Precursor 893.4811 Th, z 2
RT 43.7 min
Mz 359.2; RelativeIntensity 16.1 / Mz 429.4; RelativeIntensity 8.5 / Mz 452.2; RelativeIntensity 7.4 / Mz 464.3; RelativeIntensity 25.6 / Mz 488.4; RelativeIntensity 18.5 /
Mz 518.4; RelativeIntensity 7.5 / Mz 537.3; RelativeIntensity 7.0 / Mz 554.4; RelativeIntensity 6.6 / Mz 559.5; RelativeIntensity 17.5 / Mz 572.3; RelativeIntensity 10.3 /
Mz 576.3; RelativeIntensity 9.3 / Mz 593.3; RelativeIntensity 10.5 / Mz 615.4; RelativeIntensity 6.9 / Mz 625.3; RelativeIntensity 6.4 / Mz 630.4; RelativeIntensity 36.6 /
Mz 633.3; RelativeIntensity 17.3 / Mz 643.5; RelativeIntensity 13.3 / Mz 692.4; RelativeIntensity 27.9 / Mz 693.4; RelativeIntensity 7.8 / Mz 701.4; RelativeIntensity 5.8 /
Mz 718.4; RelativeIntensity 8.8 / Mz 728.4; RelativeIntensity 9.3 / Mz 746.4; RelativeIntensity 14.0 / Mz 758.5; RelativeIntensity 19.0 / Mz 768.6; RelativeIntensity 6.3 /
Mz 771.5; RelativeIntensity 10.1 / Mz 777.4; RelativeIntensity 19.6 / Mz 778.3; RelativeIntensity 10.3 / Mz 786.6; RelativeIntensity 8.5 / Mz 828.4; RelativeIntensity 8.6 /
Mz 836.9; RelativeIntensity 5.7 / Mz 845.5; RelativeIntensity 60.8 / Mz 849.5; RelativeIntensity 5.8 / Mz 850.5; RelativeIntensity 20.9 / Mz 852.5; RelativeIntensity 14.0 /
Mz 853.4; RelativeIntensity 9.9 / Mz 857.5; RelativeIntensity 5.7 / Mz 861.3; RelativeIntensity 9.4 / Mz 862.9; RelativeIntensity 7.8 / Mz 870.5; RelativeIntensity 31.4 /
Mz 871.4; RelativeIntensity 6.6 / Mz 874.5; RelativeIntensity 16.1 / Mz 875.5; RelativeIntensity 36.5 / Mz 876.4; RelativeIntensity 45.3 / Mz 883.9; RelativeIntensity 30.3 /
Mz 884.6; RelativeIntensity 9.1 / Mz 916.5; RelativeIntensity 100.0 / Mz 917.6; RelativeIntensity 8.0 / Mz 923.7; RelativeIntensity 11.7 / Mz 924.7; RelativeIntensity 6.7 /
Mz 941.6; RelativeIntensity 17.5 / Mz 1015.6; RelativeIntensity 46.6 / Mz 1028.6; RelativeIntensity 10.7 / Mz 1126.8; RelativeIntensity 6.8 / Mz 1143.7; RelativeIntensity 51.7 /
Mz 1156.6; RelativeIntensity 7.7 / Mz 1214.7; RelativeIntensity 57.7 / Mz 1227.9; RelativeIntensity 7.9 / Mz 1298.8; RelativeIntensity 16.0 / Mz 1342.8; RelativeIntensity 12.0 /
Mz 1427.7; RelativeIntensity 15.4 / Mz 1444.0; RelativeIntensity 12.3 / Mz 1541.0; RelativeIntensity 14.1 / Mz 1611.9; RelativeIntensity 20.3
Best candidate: LTQTQAQVASQAAELAR - confident
Mods: none
Chemical formula: C74H128N24O27
Mass error: +5.4 ppm
Bonds covered: 14 of 16
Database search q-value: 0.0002
Organism: Acidithiobacillus caldus
Precursor neutral mass: 1784.948 Da
Residues whose order the peaks leave open: Q3-T4, L15-A16
Peak assignments: 916.5 -> y9, 845.5 -> y8, 1214.7 -> y12, 1143.7 -> y11, 1015.6 -> y10, 630.4 -> y6, 870.5 -> b8, 1611.9 -> b16, 777.4 -> y15-H2O²⁺, 758.5 -> y7, 488.4 -> y4, 941.6 -> b9, 559.5 -> y5, 359.2 -> y3, 1298.8 -> b13, 1427.7 -> b14, 852.5 -> b8-H2O, 643.5 -> b6, 1342.8 -> y13, 1028.6 -> b10, 572.3 -> b5, 771.5 -> b7, 884.6 -> p-H2O²⁺, 786.6 -> y15²⁺, 917.6 -> y9+i, 1227.9 -> b12, 1156.6 -> b11, 615.4 -> a6, 871.4 -> b8+i, 554.4 -> b5-H2O, 625.3 -> b6-H2O, 836.9 -> y16²⁺

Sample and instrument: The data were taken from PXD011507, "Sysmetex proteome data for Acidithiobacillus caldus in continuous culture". The origin of the sample is Acidithiobacillus caldus. Sample details: strain: DSM 8584; genome: GCF_000175575.2; setting: axenic continuous culture, 38 °C; medium: Mackintosh basal salt medium with 5 mM potassium tetrathionate, pH 2.0. Digestion: trypsin. The peptide ions were fragmented by CID; the mass spectrometer was LTQ Orbitrap Elite. Fragment masses are of low resolution, good to about 0.5 m/z.